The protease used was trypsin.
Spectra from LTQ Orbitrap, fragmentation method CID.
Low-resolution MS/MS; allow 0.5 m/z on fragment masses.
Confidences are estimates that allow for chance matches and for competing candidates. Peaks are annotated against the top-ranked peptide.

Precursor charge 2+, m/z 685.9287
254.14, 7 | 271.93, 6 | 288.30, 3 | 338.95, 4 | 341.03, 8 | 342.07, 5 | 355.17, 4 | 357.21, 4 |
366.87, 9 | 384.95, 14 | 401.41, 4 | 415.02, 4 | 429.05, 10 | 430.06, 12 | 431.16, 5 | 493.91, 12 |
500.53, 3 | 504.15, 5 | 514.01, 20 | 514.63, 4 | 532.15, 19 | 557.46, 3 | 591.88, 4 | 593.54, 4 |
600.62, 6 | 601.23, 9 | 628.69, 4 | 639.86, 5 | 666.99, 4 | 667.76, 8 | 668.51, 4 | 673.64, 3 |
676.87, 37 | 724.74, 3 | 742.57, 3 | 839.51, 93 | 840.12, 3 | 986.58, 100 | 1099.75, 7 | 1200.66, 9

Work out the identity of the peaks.
y2 +IR 288.30, y3 +I 401.41, y4 +V 500.53, y7 +PLE 839.51, y8 +F 986.58, y8²⁺ 493.91, y9 +I 1099.75, y10 +T 1200.66, b3 +AVT 271.93, b4 +I 384.95, b5 +F 532.15, b3-H2O 254.14, b5-H2O 514.01, a4 357.21, a5 504.15, y10²⁺ or a6 601.23, p-H2O²⁺ 676.87

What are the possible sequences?
- AVTIFPLEVIIR (confidence 0.99)